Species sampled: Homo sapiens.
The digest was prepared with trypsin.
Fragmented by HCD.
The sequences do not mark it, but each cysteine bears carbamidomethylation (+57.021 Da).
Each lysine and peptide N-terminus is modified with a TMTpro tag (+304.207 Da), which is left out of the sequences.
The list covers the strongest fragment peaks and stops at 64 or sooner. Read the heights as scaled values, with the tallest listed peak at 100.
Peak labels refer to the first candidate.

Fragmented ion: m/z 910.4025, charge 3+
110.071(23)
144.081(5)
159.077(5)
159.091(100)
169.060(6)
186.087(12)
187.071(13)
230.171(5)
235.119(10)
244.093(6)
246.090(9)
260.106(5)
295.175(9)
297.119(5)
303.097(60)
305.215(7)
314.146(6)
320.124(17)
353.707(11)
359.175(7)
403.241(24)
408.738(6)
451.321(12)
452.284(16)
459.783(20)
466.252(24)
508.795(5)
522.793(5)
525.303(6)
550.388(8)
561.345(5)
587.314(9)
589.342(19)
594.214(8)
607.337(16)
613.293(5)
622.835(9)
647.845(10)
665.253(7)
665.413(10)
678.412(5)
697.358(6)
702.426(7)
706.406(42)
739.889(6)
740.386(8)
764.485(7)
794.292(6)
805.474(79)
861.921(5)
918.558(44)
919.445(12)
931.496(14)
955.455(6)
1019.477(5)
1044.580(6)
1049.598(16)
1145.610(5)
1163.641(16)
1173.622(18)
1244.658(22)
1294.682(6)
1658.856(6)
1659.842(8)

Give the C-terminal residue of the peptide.
Aspartate, symbol D.

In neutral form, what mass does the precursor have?
First m/z − 1.00728, then × 3: 2728.186 Da.

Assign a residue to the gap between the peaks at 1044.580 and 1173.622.
The gap is 129.042, which matches glutamate (E), residue mass 129.043.

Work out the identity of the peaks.
320.124 [y(2) +WD], 452.284 [b(1) +F], 589.342 [b(2) +H], 295.175 [b(2)++], 702.426 [b(3) +L], 408.738 [b(4)++ +N], 931.496 [b(5) +D], 466.252 [b(5)++], 1044.580 [b(6) +L], 522.793 [b(6)++], 1173.622 [b(7) +E], 587.314 [b(7)++], 1244.658 [b(8) +A], 622.835 [b(8)++], 739.889 [b(10)++ +PH], 861.921 [b(12)++ +ED], 919.445 [b(13)++ +D], 1019.477 [b(15)++ +AE], 561.345 [a(2)], 244.093 [int. GEG], 594.214 [int. PHEDD], 665.253 [int. PHEDDA], 110.071 [imm(H)], 159.091 [imm(W)], 305.215 [tag ion], 740.386 [b(10)++ isotope]

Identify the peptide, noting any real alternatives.
FHLNDLEAPHEDDAEGEGEWD [99%]

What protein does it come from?
Ribosome quality control complex subunit TCF25 (TCF25, Q9BQ70), residues 656 to 676.

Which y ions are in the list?
y2.

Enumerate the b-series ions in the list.
b1, b2, b3, b4, b5, b6, b7, b8, b10, b12, b13 and b15.